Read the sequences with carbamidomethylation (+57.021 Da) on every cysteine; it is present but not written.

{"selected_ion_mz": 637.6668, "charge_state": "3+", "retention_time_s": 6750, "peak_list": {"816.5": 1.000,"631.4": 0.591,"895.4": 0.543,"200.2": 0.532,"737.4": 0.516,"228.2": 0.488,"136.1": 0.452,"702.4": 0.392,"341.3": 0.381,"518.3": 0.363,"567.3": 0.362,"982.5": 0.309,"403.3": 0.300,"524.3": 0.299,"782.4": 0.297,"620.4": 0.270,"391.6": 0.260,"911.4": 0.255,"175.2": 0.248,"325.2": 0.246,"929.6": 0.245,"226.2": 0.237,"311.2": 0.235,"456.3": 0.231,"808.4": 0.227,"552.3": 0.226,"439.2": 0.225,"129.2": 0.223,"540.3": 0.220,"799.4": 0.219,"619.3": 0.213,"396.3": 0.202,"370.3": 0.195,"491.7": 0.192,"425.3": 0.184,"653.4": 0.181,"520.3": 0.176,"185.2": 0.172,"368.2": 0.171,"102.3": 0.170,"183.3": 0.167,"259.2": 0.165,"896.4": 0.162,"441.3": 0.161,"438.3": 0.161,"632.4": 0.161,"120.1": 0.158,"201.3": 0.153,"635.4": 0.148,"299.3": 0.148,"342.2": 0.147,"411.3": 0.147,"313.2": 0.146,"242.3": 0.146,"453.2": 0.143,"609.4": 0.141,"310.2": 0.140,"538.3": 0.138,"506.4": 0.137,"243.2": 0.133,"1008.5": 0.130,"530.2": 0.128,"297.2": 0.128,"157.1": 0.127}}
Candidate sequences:
#1 PQVAGSLEEALNALDLDR	high, 99%
Modified residues: none
Elemental formula: C81H135N23O30
Monoisotopic mass: 1909.9745 Da
Mass error: +2.1 ppm
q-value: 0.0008
Neutral mass: 1909.979 Da
Cleavage: one end was not made by the enzyme
Order taken from the database: P1-Q2, L16-D17
Peak identities: 175.2 (y(1)), 403.3 (y(3)), 518.3 (y(4)), 631.4 (y(5)), 702.4 (y(6)), 816.5 (y(7)), 929.6 (y(8)), 226.2 (b(2)), 325.2 (b(3)), 396.3 (b(4)), 453.2 (b(5)), 540.3 (b(6)), 653.4 (b(7)), 782.4 (b(8)), 911.4 (b(9)), 456.3 (b(9)^2+), 982.5 (b(10)), 157.1 (y(1)-18), 799.4 (y(7)-17), 635.4 (b(7)-18), 297.2 (a(3)), 368.2 (a(4)), 425.3 (a(5)), 632.4 (y(5) 13C)

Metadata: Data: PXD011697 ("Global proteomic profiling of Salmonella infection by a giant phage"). Taxon: Salmonella phage SPN3US. Experimental condition: material: cells; medium: M9CA medium with glucose. The protease used was trypsin. The instrument in this experiment was Orbitrap Fusion Lumos. Expect fragment mass errors of up to 0.5 m/z.